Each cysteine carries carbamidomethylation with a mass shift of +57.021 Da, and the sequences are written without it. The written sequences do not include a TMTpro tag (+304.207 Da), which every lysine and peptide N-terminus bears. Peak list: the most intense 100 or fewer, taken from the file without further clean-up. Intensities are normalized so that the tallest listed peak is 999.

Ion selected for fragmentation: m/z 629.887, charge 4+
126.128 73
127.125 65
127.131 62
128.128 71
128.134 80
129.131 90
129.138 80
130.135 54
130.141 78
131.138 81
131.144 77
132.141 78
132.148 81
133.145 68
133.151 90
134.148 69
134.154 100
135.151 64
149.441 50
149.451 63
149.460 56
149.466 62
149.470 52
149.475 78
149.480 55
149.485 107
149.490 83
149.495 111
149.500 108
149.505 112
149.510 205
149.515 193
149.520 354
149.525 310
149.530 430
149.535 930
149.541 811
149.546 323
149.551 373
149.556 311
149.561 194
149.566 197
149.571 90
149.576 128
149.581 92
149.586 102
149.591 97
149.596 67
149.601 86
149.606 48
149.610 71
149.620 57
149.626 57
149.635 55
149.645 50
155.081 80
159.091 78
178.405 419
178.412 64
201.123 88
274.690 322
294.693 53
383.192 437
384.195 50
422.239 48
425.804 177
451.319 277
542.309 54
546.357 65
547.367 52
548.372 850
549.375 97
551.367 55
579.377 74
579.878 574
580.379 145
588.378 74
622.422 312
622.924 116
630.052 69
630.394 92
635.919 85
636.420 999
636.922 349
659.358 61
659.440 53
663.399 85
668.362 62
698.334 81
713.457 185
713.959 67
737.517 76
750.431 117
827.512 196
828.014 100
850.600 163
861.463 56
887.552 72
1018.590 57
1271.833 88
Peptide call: KLPPGGIPGIDLSDPK
Estimated probability: 80%
Not ruled out: KLPPGGLPGIDLSDPK 20%
Peak labels (top candidate):
- 126.128: reporter
- 127.125: reporter
- 127.131: reporter
- 128.128: reporter
- 128.134: reporter
- 129.131: reporter
- 129.138: reporter
- 130.135: reporter
- 130.141: reporter
- 131.138: reporter
- 131.144: reporter
- 132.141: reporter
- 132.148: reporter
- 133.145: reporter
- 133.151: reporter
- 134.148: reporter
- 134.154: reporter
- 135.151: reporter
- 274.690: y2++
- 383.192: internal-PGID
- 384.195: internal-PGID iso1
- 422.239: internal-PPGGI
- 425.804: b2++
- 451.319: y1
- 548.372: y2
- 549.375: y2 iso1
- 551.367: b5++
- 579.878: b6++
- 580.379: b6++ iso1
- 636.420: b7++
- 636.922: b7++ iso1
- 663.399: y3
- 713.457: b9++
- 713.959: b9++ iso1
- 737.517: b1
- 750.431: y4
- 827.512: b11++
- 828.014: b11++ iso1
- 850.600: b2
- 1271.833: b7

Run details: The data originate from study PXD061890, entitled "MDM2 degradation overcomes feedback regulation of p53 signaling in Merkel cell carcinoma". This sample is of Homo sapiens origin. The proteins had been digested by trypsin. The spectra come from Orbitrap Fusion Lumos, and fragmentation was by HCD.